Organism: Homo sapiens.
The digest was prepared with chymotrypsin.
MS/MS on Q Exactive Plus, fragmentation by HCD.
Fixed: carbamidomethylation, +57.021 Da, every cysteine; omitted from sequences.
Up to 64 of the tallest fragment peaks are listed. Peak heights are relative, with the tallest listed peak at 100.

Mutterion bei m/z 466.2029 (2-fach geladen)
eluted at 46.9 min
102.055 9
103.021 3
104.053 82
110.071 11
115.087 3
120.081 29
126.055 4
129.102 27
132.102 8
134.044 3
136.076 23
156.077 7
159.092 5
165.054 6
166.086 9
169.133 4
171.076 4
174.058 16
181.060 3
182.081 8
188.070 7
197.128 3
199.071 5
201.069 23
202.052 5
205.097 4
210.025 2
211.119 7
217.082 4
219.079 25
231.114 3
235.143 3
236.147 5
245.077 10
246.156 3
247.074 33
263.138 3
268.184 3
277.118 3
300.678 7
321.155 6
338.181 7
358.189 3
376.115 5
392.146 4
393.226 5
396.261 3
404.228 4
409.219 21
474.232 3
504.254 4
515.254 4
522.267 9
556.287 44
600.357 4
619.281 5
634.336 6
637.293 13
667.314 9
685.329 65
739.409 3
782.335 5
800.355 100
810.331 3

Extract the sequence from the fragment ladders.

The 2+ precursor at m/z 466.2029 corresponds to a neutral mass of 930.391 Da.

Here is the y series, read from the C-terminus and starting from water plus a proton (19.018):
y1 182.081: +163.063 = Y
y2 338.181: +156.100 = R
y3 409.219: +71.038 = A
y4 556.287: +147.068 = F
y5 685.329: +129.042 = E
y6 800.355: +115.026 = D
MH+ exceeds the last y ion by 131.04, corresponding to M

Start at 1.007 (a proton) and follow the b series from the N-terminus:
b2 247.074: +246.067 = tentatively D + M, order unknown
b3 376.115: +129.041 = E

It matches MDEFARY, which is 930.391 Da by calculation.

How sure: secure
Peak identities: 800.355 is y6 | 104.053 is immonium M | 685.329 is y5 | 556.287 is y4 | 247.074 is b2 | 120.081 is immonium F | 219.079 is a2 | 136.076 is immonium Y | 409.219 is y3 | 245.077 is internal DE | 102.055 is immonium E | 667.314 is y5-18 | 182.081 is y1 | 338.181 is y2 | 321.155 is y2-17 | 376.115 is b3 | 392.146 is internal DEF | 217.082 is internal DE-28 | 504.254 is internal EFAR | 277.118 is internal EF